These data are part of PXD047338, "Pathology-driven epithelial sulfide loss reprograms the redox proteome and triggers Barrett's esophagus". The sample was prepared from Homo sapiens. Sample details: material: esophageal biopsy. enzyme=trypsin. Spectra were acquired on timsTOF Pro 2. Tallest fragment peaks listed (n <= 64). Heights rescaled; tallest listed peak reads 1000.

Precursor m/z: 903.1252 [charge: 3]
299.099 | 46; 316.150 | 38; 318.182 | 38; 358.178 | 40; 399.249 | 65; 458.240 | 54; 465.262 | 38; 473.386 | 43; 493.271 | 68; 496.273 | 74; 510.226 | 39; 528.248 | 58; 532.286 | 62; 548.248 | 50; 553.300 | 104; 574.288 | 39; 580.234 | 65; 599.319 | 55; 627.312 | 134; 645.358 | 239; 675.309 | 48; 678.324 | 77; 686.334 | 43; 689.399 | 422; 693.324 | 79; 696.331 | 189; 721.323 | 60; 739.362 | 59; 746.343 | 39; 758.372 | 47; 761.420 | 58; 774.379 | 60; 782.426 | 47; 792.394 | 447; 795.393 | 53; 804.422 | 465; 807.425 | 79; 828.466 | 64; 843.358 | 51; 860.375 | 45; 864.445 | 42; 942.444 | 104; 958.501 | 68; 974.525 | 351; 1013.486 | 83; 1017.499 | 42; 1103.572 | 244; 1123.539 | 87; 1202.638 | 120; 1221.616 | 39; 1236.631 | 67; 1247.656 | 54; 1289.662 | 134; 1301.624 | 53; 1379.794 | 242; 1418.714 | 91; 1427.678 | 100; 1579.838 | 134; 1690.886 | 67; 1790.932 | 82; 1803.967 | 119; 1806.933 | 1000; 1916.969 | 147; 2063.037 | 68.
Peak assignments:
493.27,y4
689.40,y6
804.42,y7
974.53,y9
1103.57,y10
1202.64,y11
1289.66,y12
1690.89,y17
958.50,y19(2+)
2063.04,y20
645.36,b6
792.39,b7
1017.50,b9
1418.71,b14
774.38,b7-H2O
1301.62,b13-H2O
316.15,internal SVE
318.18,internal VFA
Putative IDs:
#1 VIDVFAM[Oxidation]PQSGTGVSVEAVDPVFQAK [90%]
PTMs: oxidation on M7; Formula: C121H191N29O39S; Calculated mass: 2706.3575 Da; Share of listed intensity explained: 41%; Backbone bonds with an ion: 10 of 25; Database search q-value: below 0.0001; Protein: 26S proteasome non-ATPase regulatory subunit 14 (PSMD14, O00487); Location: 69-94; Species: Homo sapiens; Precursor neutral mass: 2706.354 Da